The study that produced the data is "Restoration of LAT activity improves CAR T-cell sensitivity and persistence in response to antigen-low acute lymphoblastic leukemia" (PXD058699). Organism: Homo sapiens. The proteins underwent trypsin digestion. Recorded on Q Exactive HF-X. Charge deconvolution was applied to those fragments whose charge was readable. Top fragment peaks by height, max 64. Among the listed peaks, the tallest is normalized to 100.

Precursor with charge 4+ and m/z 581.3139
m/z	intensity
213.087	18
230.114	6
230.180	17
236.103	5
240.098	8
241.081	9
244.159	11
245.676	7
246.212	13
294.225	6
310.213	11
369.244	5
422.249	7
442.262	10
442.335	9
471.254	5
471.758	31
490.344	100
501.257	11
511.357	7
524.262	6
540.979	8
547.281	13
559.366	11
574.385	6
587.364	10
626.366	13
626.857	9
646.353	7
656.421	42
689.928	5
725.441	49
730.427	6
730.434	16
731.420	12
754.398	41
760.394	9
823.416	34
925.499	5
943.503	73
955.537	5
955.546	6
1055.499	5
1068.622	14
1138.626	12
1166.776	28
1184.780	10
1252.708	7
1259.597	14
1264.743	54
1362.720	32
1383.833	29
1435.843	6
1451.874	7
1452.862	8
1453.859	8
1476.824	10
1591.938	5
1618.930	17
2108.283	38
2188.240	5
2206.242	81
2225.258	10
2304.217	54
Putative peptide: QEEK[Label:2H(4)]PK[Label:2H(4)]PDPVLK[Label:2H(4)]S[Phospho]PS[Phospho]PVLR[Label:13C(6)] (99%)
Precursor error: -0.7 ppm; Share of listed intensity explained: 59%; Cleavages seen: 4 of 18; Source protein: Eukaryotic translation initiation factor 4 gamma 3 (EIF4G3, O43432); Protein positions: 218-236
Assigned peaks: 294.225 is y2 +LR[Label:13C(6)], 490.344 is y4 +PV, 245.676 is y4(2+), 754.398 is y6 +PS[Phospho], 1362.720 is y11, 559.366 is y5-H3PO4, 656.421 is y6-H3PO4, 823.416 is y7-H3PO4, 955.537 is y8-H3PO4, 1068.622 is y9-H3PO4, 1264.743 is y11-H3PO4, 1476.824 is y13-H3PO4, 240.098 is b2-H2O, 241.081 is b2-NH3, 501.257 is b4-H2O, 730.434 is b6-H2O, 731.420 is b6-NH3, 943.503 is b8-NH3, 471.758 is b8-H2O(2+), 1138.626 is b10-H2O, 1252.708 is b11-NH3, 626.366 is b11-H2O(2+), 626.857 is b11-NH3(2+), 1383.833 is b12-H2O, 230.114 is a2, 213.087 is internal PD, 230.180 is internal K[Label:2H(4)]P, 246.212 is internal LK[Label:2H(4)], 310.213 is internal PVL, 442.262 is internal PK[Label:2H(4)]PD, 442.335 is internal PVLK[Label:2H(4)]